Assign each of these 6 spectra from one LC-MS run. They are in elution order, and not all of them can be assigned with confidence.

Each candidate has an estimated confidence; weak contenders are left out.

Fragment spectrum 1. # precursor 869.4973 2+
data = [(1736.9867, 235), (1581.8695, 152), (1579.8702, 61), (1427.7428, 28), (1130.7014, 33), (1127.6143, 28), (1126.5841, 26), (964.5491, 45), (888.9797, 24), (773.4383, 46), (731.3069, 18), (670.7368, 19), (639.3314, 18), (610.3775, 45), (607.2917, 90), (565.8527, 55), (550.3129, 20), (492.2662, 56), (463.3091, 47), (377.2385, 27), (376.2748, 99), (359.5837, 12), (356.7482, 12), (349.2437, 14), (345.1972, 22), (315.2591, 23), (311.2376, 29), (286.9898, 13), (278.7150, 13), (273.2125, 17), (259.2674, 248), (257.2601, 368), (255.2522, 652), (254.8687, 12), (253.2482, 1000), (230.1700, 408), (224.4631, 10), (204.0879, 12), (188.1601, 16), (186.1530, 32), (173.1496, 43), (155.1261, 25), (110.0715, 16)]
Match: [+229.1629]-FDDK[+229.1629]YFSK[+229.1629] isolated at M+1 (prob. 90%)
Bonds covered: 7 of 7 | Observed mass: 1736.980 Da (M+1 peak)
Peak assignments: cleaved tag (230.1700) | a1 (349.2437) | y1 (376.2748) | b1 (377.2385) | y2 (463.3091) | b2 (492.2662) | y5^2+ (565.8527) | b3 (607.2917) | y3 (610.3775) | y4 (773.4383) | b4 (964.5491) | b5 (1127.6143) | y5 (1130.7014) | p (1736.9867)

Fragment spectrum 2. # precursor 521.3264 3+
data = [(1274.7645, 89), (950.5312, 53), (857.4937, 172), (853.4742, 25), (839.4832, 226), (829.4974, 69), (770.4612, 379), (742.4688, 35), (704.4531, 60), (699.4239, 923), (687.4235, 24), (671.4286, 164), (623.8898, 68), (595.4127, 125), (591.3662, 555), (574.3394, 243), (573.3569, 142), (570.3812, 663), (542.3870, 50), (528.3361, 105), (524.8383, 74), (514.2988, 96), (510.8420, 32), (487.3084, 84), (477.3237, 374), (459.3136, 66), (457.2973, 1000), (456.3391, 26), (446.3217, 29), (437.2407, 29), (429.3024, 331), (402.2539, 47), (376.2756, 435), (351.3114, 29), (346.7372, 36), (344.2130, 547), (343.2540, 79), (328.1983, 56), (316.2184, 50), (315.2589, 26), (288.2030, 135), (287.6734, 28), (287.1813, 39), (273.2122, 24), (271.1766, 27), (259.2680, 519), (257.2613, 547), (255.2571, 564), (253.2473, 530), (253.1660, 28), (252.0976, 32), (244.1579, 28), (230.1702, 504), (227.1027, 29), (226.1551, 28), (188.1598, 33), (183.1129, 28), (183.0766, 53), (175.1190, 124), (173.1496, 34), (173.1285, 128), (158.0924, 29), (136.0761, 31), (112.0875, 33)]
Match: [+229.1629]-LIRPPLEPEIR (prob. 90%)
Precursor mass error: +1.2 ppm | Bonds covered: 7 of 10 | Species: Pisum sativum | Observed mass: 1560.957 Da
Peak assignments: Imm-R-NH3 (112.0875) | y1-NH3 (158.0924) | y1 (175.1190) | cleaved tag (230.1702) | y2-NH3 (271.1766) | y2 (288.2030) | a1 (315.2589) | b1 (343.2540) | b4-NH3^2+ (346.7372) | b2 (456.3391) | y4 (514.2988) | b7^2+ (524.8383) | b3-NH3 (595.4127) | y7 (853.4742) | y8 (950.5312) | b9 (1274.7645)

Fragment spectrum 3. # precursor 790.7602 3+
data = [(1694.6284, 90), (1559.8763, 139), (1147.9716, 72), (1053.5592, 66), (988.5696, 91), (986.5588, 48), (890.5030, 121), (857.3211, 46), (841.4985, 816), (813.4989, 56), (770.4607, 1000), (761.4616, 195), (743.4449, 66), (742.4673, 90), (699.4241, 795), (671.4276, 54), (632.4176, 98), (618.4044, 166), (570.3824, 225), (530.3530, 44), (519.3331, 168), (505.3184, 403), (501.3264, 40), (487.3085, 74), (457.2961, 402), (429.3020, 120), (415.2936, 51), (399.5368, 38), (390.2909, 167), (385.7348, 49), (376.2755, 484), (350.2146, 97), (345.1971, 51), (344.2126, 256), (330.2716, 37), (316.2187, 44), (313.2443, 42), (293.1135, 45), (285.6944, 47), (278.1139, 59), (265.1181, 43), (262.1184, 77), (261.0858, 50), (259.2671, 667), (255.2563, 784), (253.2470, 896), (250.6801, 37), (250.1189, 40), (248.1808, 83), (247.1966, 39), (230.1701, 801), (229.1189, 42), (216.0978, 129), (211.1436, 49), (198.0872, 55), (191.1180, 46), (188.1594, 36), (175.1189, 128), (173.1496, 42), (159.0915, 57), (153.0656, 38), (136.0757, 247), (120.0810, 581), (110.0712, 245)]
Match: [+229.1629]-NILEAAFNTNYEE[+14.0157]IEK[+229.1629] (prob. 80%); else [+229.1629]-NILEAAFNTNYEEIE[+14.0157]K[+229.1629] (prob. 5%)
Observed mass: 2369.259 Da
Peak assignments (top candidate): Imm-F (120.0810) | Imm-Y (136.0757) | internal NT-H2O (198.0872) | internal NT (216.0978) | cleaved tag (230.1701) | internal NY-CO (250.1189) | internal FN (262.1184) | internal YE-CO (265.1181) | internal NY (278.1139) | internal YE (293.1135) | a1 (316.2187) | b1 (344.2126) | y1 (376.2755) | a2 (429.3020) | b2 (457.2961) | y2-H2O (487.3085) | y2 (505.3184) | b3 (570.3824) | y3 (618.4044) | a4 (671.4276) | b4 (699.4241) | a5 (742.4673) | y4-H2O (743.4449) | y4 (761.4616) | b5 (770.4607) | a6 (813.4989) | b6 (841.4985) | y5 (890.5030) | b7 (988.5696) | y6 (1053.5592)

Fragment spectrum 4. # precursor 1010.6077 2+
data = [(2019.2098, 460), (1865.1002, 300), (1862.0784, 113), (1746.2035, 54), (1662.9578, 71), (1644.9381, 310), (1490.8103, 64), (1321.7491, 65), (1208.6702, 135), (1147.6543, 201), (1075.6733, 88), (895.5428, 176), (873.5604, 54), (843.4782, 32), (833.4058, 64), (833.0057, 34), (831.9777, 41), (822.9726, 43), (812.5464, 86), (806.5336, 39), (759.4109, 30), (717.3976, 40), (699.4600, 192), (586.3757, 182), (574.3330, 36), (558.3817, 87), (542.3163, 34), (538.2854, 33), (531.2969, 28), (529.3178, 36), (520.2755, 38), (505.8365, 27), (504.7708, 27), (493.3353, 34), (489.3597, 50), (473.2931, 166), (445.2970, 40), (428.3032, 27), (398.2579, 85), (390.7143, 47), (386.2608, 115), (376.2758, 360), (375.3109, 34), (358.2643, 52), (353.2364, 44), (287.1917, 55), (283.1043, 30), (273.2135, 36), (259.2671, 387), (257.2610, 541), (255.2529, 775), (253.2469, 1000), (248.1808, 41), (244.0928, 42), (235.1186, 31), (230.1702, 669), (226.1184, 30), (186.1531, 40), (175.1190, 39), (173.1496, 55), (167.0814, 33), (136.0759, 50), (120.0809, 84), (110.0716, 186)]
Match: [+229.1629]-GVSLLLPTDVVIADK[+229.1629] with a sodium ion in place of a proton (+21.982 Da); the site is not settled (prob. 90%)
Species: Pisum sativum | Observed mass: 2019.201 Da
Peak assignments: cleaved tag (230.1702) | b1 (287.1917) | a2 (358.2643) | y1 (376.2758) | b2 (386.2608) | a3 (445.2970) | b3 (473.2931) | a4 (558.3817) | b4 (586.3757) | b5 (699.4600) | b6 (812.5464) | y6 (873.5604) | b9 (1147.6543) | y9 (1208.6702) | y10 (1321.7491) | b14 (1644.9381)

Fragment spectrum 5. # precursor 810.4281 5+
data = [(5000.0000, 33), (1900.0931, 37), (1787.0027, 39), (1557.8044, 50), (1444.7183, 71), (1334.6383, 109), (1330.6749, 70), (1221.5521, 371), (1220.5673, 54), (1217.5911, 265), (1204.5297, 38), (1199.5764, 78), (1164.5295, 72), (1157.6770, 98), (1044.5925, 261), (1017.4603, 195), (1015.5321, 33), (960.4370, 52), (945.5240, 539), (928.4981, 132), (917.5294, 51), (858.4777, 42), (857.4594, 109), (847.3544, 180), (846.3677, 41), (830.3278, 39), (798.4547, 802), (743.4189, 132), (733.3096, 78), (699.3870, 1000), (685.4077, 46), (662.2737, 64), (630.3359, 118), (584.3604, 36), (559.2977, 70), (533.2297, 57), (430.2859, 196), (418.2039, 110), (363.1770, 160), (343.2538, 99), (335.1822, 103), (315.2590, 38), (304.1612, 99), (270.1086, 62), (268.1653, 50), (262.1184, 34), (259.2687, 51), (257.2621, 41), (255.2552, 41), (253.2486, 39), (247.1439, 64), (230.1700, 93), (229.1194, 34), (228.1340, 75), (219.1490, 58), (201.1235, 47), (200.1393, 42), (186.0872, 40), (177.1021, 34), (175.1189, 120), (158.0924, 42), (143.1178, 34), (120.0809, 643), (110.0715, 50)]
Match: [+229.1629]-LSPGDVFVIPAGHPVAINASSDLNLIGFGINAEN[+0.9840]NER (prob. 90%); else [+229.1629]-LSPGDVFVIPAGHPVAINASSDLNLIGFGINAENN[+0.9840]ER (prob. 5%)
Precursor mass error: +3.4 ppm | Bonds covered: 22 of 36 | Observed mass: 4047.104 Da
Peak assignments (top candidate): Imm-H (110.0715) | Imm-F (120.0809) | y1-NH3 (158.0924) | y1 (175.1189) | internal NA (186.0872) | internal IN-CO (200.1393) | internal DL-CO (201.1235) | internal VF-CO (219.1490) | internal IN (228.1340) | internal DL (229.1194) | cleaved tag (230.1700) | internal VF (247.1439) | internal GFG (262.1184) | internal PVA (268.1653) | internal PGD (270.1086) | y2 (304.1612) | a1 (315.2590) | b1 (343.2538) | internal PAGH (363.1770) | y3 (418.2039) | b2 (430.2859) | y4 (533.2297) | internal PAGHPV (559.2977) | b4 (584.3604) | y5 (662.2737) | b5 (699.3870) | y6 (733.3096) | b6 (798.4547) | y7-NH3 (830.3278) | y7 (847.3544) | a7 (917.5294) | b7 (945.5240) | y8 (960.4370) | y9 (1017.4603) | b8 (1044.5925) | b9 (1157.6770) | y10 (1164.5295) | y11-NH3 (1204.5297) | y11 (1221.5521) | y12 (1334.6383) | b16 (1787.0027) | b17 (1900.0931)

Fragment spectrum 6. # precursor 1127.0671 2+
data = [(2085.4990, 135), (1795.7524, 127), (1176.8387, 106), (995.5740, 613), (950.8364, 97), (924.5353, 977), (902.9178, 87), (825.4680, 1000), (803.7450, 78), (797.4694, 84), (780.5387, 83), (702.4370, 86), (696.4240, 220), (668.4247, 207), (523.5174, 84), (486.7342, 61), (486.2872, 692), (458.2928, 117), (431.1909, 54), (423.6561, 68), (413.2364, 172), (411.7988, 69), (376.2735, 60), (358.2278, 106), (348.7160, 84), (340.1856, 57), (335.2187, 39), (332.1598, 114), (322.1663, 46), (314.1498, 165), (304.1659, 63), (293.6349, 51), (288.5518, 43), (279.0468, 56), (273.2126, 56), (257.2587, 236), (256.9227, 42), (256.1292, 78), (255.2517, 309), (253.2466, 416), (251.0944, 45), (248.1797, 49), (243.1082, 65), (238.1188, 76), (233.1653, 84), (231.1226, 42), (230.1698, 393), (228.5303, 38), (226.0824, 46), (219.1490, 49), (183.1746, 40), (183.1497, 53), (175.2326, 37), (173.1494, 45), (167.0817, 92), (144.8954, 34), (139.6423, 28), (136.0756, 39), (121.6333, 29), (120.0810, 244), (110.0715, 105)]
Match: [+229.1629]-AGQPIEVAPSFVFLASNQC[+45.9877] (prob. 75%)
Observed mass: 2252.120 Da
Peak assignments: Imm-F (120.0810) | cleaved tag (230.1698) | internal APS-H2O (238.1188) | internal NQ (243.1082) | internal APS (256.1292) | a1 (273.2126) | y2-NH3 (279.0468) | internal PSF-H2O (314.1498) | internal PSF (332.1598) | internal PIE (340.1856) | b2 (358.2278) | internal IEVA (413.2364) | a3 (458.2928) | b3 (486.2872) | a5 (668.4247) | b5 (696.4240) | a6 (797.4694) | b6 (825.4680) | b7 (924.5353) | b8 (995.5740)

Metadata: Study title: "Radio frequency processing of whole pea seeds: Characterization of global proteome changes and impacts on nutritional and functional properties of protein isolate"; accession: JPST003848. The origin of the sample is Lathyrus oleraceus subsp. oleraceus. Proteins were subjected to digestion with trypsin. Acquired on Q Exactive.